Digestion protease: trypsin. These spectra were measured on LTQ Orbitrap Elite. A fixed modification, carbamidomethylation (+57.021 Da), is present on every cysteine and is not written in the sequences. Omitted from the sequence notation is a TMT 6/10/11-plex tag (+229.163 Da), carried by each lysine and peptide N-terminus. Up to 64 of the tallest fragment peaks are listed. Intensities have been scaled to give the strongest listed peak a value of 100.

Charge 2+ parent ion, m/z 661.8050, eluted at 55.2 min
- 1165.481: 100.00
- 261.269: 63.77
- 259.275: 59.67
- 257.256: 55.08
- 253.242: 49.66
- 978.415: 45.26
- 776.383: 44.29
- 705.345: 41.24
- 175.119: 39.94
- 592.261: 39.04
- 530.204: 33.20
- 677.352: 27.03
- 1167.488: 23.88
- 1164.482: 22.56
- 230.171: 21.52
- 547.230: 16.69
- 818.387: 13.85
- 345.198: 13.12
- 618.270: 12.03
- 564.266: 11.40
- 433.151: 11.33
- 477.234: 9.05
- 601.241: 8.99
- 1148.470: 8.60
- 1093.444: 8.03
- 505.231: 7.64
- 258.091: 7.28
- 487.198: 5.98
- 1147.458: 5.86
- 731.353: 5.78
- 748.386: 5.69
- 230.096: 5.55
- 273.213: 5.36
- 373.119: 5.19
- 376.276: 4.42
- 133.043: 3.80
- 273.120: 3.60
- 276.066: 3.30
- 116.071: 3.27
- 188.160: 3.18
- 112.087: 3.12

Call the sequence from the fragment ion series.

The precursor, m/z 661.8050 with charge state 2+, has neutral mass 1321.595 Da.

y fragments, read from the C-terminus, starting with one water and one proton (19.018):
y1 175.119: +156.101 = R
y ion 547.230: +372.111 = unidentified residues
y ion 618.270: +71.040 = A
y ion 731.353: +113.083 = L/I
y ion 818.387: +87.034 = S
y ion 978.415: +160.028 = C(+57.02)
From the last y ion up to MH+: 344.19 = D with the terminal +229.16

Beginning at a proton (1.007), read the b ions from the N-terminus:
b1 345.198: +344.191 = D with the terminal +229.16
b2 505.231: +160.033 = C(+57.02)
b3 592.261: +87.030 = S
b4 705.345: +113.084 = L/I
b5 776.383: +71.038 = A

These singly charged ions give only part of the sequence: DCSLA<gap 372.111>R. L = Leu or Ile.

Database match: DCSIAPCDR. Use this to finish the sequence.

372.111 = PC(cam)D (calculated 372.110)
Total: 1321.596 Da calculated, 1321.595 Da from the precursor.

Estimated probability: 0.99
Interpreted peaks:
  978.415 y8
  776.383 b5
  705.345 b4
  175.119 y1
  592.261 b3
  530.204 y4-NH3
  677.352 a4
  230.171 intact tag
  547.230 y4
  818.387 y7
  345.198 b1
  618.270 y5
  564.266 a3
  433.151 y3-NH3
  477.234 a2
  601.241 y5-NH3
  505.231 b2
  258.091 internal-PC
  731.353 y6
  748.386 a5
  230.096 internal-PC-CO
  373.119 internal-PCD
  133.043 immonium C(cam)
  273.120 y2-NH3
  276.066 internal-CD
  112.087 immonium R-NH3